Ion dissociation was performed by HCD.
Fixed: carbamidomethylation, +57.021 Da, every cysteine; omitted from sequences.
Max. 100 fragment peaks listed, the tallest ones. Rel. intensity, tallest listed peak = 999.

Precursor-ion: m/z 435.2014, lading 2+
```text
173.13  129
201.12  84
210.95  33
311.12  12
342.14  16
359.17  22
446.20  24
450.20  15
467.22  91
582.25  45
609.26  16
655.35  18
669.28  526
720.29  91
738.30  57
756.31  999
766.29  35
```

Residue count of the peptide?
Its length is 7 residues.

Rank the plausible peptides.
ISSDRYE
ID confidence: 0.99

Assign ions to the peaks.
173.13 = a2, 201.12 = b2, 311.12 = y2, 359.17 = SDR internal, 446.20 = SSDR internal, 450.20 = y3-NH3, 467.22 = y3, 582.25 = y4, 669.28 = y5, 738.30 = y6-H2O, 756.31 = y6

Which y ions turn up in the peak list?
y2, y3, y4, y5 and y6.

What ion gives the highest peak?
m/z 756.31 = y6; the last 6 residues (SSDRYE), charge 1+.

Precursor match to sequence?
The theoretical value, m/z 435.2036, yields a relative error of -5.1 ppm.

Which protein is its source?
Interleukin-12 receptor subunit beta-1 (IL12RB1, P42701), residues 55 to 61.